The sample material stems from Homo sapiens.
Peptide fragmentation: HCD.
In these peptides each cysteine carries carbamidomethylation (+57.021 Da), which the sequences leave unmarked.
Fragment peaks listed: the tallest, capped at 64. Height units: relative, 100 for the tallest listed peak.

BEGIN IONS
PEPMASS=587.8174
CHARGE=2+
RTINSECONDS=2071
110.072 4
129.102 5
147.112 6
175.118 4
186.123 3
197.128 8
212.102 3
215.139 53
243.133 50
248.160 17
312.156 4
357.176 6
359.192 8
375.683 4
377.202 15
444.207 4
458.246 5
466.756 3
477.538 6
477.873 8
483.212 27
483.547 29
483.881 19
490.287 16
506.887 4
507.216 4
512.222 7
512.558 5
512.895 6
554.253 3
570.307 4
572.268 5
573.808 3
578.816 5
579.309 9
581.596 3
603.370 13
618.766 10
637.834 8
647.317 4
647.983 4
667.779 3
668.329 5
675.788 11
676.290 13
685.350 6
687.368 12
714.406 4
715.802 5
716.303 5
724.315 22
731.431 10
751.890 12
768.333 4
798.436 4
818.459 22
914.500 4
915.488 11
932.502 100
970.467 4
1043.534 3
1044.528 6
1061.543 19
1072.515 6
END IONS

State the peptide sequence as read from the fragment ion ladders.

Since the precursor at m/z 587.8174 has charge 2+, its neutral mass is 1173.620 Da.

y series (read from the C-terminus; start 19.018, water plus a proton):
y1 147.112: +128.094 = K
y2 248.160: +101.048 = T
y3 377.202: +129.042 = E
y4 490.287: +113.085 = L/I
y5 603.370: +113.083 = L/I
y6 731.431: +128.061 = Q
y7 818.459: +87.028 = S
y8 932.502: +114.043 = N
y9 1061.543: +129.041 = E
The whole peptide (MH+) lies 113.08 above the last y ion, matching L/I

Start at 1.007 (a proton) and follow the b series from the N-terminus:
b2 243.133: +242.126 = perhaps E + L/I, or K + N (order unknown)
b3 357.176: +114.043 = N
b4 444.207: +87.031 = S
b5 572.268: +128.061 = Q
b6 685.350: +113.082 = L/I
b7 798.436: +113.086 = L/I
Step from the last b ion to MH+ less water: 358.18 = residues left unassigned

The assignment is LENSQLLETK, and calculation gives its mass as 1173.624 Da. These steps cannot tell L from I.

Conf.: 0.99
Labelled peaks:
y1-H2O 129.102
y1 147.112
a2 215.139
b2 243.133
y2 248.160
b3 357.176
y3-H2O 359.192
y3 377.202
b4 444.207
y8-NH3++ 458.246
y8++ 466.756
y4 490.287
b5-H2O 554.253
b5 572.268
parent-H2O++ 578.816
parent-NH3++ 579.309
y5 603.370
b6-NH3 668.329
b6 685.350
y6-NH3 714.406
y6 731.431
b7 798.436
y7 818.459
y8-H2O 914.500
y8 932.502
y9-H2O 1043.534
y9-NH3 1044.528
y9 1061.543